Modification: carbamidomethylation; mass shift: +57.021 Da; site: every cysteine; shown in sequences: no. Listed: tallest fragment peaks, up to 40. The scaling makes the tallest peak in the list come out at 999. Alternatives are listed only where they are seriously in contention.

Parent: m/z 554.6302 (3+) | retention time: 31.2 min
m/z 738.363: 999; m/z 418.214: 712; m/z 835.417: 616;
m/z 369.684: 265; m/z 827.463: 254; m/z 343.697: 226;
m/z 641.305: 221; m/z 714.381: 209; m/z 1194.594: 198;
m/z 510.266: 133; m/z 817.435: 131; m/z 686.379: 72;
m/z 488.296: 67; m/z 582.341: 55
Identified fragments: 369.68 [y6(2+)], 418.21 [y7(2+)], 510.27 [y4], 641.31 [y5], 714.38 [PEKPYV internal], 738.36 [y6], 827.46 [b7], 835.42 [y7], 1194.59 [y10]
Sequence: IPEKPYVPPMTSFR
Estimated confidence: very likely, 90%
Competing matches: none in contention
Mods: none | Formula: C78H120N18O20S | Monoisotopic mass: 1660.8647 Da | Precursor error: +2.4 ppm | Bonds covered: 5 of 13 | Precursor neutral mass: 1660.869 Da

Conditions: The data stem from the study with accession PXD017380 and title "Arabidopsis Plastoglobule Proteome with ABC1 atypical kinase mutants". The biological material was derived from Arabidopsis thaliana. Sample conditions: strain: Col-0; time: 2.5 weeks growth; medium: soil, 16 hour photoperiod. Digestion of the proteins employed trypsin. Data were collected on Q Exactive.